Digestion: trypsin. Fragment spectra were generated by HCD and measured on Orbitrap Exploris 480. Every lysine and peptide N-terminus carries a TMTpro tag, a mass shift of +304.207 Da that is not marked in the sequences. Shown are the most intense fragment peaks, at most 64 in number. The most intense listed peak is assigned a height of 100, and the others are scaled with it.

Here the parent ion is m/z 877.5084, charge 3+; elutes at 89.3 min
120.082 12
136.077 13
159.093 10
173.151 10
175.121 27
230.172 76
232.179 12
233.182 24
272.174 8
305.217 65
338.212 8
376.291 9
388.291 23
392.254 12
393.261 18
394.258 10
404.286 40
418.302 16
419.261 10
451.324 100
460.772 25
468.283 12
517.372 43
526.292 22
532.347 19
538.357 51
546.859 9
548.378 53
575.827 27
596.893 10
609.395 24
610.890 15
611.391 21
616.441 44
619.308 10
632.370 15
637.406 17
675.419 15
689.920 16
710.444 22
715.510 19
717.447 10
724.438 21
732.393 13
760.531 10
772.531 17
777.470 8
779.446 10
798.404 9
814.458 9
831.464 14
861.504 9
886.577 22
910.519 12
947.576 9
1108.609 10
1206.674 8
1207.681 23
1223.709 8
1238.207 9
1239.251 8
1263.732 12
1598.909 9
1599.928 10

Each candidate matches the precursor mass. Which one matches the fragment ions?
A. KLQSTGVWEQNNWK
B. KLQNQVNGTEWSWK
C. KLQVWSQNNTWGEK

B; KLQNQVNGTEWSWK. Compare the matched b and y ions: 2 for A, 7 for B and 1 for C.

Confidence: 98%
Annotated peaks: y1 451.32; y2 637.41; y3 724.44; y4 910.52; b4 2+ 546.86; b5 2+ 610.89; b7 2+ 717.45; imm(W) 159.09; cleaved tag 305.22; b5 2+ isotope 611.39